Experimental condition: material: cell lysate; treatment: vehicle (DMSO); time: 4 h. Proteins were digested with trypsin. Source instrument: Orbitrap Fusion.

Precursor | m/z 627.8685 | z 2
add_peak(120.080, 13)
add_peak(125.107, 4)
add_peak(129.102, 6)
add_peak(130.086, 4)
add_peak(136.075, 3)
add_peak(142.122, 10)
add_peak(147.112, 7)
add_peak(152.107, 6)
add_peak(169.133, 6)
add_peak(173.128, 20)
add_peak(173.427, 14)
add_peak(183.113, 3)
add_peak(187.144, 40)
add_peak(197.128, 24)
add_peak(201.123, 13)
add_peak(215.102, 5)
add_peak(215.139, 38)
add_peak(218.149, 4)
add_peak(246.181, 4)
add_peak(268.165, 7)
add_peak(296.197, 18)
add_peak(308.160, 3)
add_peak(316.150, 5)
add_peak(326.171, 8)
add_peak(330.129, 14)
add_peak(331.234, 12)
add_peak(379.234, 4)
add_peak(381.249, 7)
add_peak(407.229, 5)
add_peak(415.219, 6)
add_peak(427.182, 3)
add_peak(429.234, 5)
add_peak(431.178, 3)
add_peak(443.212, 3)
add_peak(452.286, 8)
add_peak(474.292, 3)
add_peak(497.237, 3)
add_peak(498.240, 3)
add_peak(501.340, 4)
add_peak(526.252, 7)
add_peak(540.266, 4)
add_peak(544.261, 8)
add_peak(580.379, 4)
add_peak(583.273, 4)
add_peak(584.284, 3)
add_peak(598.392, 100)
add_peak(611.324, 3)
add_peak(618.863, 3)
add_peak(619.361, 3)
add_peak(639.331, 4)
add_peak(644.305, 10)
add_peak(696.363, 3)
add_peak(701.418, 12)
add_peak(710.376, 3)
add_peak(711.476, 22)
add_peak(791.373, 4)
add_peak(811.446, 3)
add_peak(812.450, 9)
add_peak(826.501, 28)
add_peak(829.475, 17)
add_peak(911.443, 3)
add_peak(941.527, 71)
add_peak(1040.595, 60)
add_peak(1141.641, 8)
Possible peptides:
  LTVDDIPGILAK | 99%
Molecular formula: C57H99N13O18; Mass error: -0.5 ppm; Matched intensity: 74%; Backbone bonds with an ion: 10 of 11; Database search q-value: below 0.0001; Observed mass: 1253.722 Da
Fragment ions: y1+ +K = 147.112 | y2+ +A = 218.149 | y3+ +L = 331.234 | y5+ +GI = 501.340 | y6+ +P = 598.392 | y7+ +I = 711.476 | y8+ +D = 826.501 | y9+ +D = 941.527 | y10+ +V = 1040.595 | y11+ +T = 1141.641 | b2+ +LT = 215.139 | b4+ +VD = 429.234 | b5+ +D = 544.261 | y1-H2O+ = 129.102 | y1-NH3+ = 130.086 | y2-NH3+ = 201.123 | b2-H2O+ = 197.128 | b3-H2O+ = 296.197 | b5-H2O+ = 526.252 | b6-H2O+ = 639.331 | a2+ = 187.144 | precursor-H2O++ = 618.863 | precursor-NH3++ = 619.361 | internal VD = 215.102 | internal IPG = 268.165 | internal TVD = 316.150 | internal DIP = 326.171 | internal VDD = 330.129 | internal IPGI = 381.249 | internal TVDD = 431.178 | internal VDDI = 443.212 | internal PGILA = 452.286